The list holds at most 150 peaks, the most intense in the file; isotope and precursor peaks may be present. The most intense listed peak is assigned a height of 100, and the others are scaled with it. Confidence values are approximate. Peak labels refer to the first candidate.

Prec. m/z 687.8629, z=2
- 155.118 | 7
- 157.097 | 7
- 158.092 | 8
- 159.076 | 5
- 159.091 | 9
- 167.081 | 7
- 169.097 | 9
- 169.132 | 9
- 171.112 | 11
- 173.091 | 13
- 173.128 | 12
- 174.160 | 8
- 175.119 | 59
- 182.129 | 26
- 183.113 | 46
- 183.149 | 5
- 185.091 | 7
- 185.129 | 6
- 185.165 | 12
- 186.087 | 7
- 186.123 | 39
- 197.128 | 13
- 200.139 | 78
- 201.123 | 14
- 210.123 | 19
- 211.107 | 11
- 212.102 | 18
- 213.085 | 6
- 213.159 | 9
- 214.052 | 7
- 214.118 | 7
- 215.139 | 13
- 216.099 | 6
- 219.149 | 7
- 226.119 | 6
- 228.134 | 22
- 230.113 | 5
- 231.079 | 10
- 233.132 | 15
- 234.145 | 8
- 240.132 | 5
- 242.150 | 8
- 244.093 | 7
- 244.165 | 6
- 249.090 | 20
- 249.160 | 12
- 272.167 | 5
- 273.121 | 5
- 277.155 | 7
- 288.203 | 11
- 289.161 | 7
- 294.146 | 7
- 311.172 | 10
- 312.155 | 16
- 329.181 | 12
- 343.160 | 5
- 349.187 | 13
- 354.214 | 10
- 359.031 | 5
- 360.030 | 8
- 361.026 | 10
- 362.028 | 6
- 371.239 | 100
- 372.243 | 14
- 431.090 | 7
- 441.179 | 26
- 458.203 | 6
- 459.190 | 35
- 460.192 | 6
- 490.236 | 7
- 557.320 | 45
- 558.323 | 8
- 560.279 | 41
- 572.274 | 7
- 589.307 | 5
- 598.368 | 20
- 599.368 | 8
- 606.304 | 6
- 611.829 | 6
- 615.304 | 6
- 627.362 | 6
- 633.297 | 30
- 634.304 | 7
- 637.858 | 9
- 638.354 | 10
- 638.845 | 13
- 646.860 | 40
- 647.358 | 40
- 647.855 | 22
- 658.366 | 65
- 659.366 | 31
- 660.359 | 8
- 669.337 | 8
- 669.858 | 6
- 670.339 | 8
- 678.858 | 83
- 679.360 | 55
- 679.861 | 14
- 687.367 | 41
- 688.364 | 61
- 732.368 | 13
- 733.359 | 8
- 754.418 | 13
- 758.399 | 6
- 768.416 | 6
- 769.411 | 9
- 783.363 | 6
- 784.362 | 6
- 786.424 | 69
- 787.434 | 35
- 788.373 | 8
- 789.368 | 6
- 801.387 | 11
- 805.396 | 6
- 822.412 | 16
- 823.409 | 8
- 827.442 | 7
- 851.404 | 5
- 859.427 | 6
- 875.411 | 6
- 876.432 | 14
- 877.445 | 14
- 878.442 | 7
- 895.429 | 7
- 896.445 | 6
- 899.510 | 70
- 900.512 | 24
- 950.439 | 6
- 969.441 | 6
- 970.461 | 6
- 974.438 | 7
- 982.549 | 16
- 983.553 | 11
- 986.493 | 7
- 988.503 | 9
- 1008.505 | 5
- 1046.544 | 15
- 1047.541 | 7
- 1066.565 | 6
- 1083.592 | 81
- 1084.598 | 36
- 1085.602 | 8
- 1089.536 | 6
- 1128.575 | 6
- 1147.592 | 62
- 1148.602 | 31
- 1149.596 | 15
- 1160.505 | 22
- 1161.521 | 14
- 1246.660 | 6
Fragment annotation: 175.119 -> y1 | 371.239 -> y3 | 557.320 -> y4 | 658.366 -> y5 | 786.424 -> y6 | 899.510 -> y7 | 1046.544 -> y8 | 1147.592 -> y9 | 1246.660 -> y10 | 228.134 -> b2 | 329.181 -> b3 | 158.092 -> y1-NH3 | 354.214 -> y3-NH3 | 768.416 -> y6-H2O | 982.549 -> y8-CH4SO | 1083.592 -> y9-CH4SO | 210.123 -> b2-H2O | 211.107 -> b2-NH3 | 311.172 -> b3-H2O | 312.155 -> b3-NH3 | 458.203 -> b4-H2O | 459.190 -> b4-NH3 | 572.274 -> b5-NH3 | 801.387 -> b7-NH3 | 200.139 -> a2 | 678.858 -> p-H2O²⁺ | 169.132 -> int. PV-CO | 173.128 -> int. VT-CO | 183.113 -> int. VT-H2O | 197.128 -> int. PV | 201.123 -> int. VT | 212.102 -> int. QT-H2O | 230.113 -> int. QT | 231.079 -> int. TM(+15.99)-H2O | 242.150 -> int. LQ | 249.090 -> int. TM(+15.99) | 490.236 -> int. TM(+15.99)LQ | 159.091 -> immonium W | 372.243 -> y3 iso1 | 460.192 -> b4-NH3 iso1 | 558.323 -> y4 iso1 | 659.366 -> y5 iso1 | 679.360 -> p-H2O²⁺ iso1 | 679.861 -> p-H2O²⁺ iso2 | 787.434 -> y6 iso1 | 900.512 -> y7 iso1 | 983.553 -> y8-CH4SO iso1 | 1047.541 -> y8 iso1 | 1084.598 -> y9-CH4SO iso1 | 1085.602 -> y9-CH4SO iso2 | 1148.602 -> y9 iso1 | 1149.596 -> y9 iso2
Potential peptides:
1) QVTM(+15.99)LQTWPVR (confidence 0.99)
PTMs: oxidation on M4
Formula: C61H99N17O17S
Monoisotopic mass: 1373.7126 Da
Precursor mass error: -1.0 ppm
Share of listed intensity explained: 56%
Bonds covered: 9 of 10
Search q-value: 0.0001

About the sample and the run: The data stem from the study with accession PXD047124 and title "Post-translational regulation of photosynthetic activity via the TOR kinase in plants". Sample from Nicotiana benthamiana. Digestion: trypsin. Fragmentation by HCD; spectra measured on Q Exactive.